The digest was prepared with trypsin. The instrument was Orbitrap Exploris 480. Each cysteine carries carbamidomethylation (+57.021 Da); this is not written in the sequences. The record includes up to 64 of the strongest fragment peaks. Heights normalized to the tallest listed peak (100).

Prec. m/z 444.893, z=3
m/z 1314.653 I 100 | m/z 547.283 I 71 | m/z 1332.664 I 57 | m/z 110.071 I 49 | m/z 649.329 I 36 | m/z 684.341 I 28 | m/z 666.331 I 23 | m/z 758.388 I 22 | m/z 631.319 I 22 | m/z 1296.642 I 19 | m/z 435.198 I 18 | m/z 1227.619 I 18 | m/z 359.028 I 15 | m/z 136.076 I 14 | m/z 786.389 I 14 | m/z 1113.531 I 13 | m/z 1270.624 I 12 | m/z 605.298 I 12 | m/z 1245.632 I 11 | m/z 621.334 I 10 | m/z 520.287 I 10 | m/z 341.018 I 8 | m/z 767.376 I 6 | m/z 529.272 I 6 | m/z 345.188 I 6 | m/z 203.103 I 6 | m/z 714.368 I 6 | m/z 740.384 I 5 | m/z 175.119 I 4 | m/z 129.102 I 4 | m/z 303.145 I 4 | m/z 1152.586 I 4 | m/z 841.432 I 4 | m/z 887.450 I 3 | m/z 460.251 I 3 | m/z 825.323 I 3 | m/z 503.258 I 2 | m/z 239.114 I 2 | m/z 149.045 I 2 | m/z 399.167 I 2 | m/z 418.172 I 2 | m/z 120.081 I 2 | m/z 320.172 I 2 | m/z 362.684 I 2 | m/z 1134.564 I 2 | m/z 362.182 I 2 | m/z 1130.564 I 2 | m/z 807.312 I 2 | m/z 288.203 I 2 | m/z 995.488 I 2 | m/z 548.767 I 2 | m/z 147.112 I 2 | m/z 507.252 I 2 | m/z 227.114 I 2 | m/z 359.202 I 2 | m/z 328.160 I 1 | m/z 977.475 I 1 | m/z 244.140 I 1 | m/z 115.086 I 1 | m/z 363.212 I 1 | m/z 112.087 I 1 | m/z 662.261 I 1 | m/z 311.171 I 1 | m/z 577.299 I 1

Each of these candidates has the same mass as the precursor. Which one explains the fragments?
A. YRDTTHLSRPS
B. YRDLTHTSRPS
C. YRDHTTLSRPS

Answer B: YRDLTHTSRPS. A count of matched b and y ions gives 8 for A, 11 for B and 8 for C.

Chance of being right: 0.99
Explained peaks: 110.071 Imm-H; 112.087 Imm-R-NH3; 136.076 Imm-Y; 203.103 y2; 239.114 internal TH; 244.140 internal SR; 303.145 b2-NH3; 320.172 b2; 345.188 internal TSR; 359.202 y3; 418.172 b3-NH3; 435.198 b3; 507.252 y9++; 529.272 y5-H2O; 547.283 y5; 621.334 a5; 631.319 b5-H2O; 649.329 b5; 666.331 y6-H2O; 684.341 y6; 758.388 a6; 767.376 y7-H2O; 786.389 b6; 995.488 y9-H2O; 1113.531 b9-NH3; 1130.564 b9; 1152.586 y10-NH3; 1227.619 b10; 1332.664 precursor